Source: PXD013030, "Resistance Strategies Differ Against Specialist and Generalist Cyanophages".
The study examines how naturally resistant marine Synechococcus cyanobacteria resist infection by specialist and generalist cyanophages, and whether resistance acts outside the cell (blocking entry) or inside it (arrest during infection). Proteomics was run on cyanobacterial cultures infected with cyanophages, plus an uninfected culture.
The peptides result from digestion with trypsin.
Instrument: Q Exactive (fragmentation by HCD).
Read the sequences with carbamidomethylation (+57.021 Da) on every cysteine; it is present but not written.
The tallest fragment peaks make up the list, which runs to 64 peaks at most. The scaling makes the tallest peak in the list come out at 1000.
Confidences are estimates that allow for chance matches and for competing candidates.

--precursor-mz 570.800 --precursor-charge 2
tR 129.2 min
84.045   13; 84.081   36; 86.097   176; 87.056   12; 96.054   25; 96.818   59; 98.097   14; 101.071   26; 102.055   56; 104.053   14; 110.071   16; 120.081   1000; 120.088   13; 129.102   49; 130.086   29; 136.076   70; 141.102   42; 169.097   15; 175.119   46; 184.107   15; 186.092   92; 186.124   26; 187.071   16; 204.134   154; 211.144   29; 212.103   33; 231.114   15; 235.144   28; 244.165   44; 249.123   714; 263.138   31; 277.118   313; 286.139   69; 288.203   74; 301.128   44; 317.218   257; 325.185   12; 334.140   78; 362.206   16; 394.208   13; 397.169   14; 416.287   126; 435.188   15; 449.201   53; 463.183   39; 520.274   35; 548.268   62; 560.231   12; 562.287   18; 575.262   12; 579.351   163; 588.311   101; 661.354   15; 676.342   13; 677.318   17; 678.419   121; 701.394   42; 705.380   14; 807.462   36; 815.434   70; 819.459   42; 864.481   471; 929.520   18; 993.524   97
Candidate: unknown
Measured neutral mass: 1139.585 Da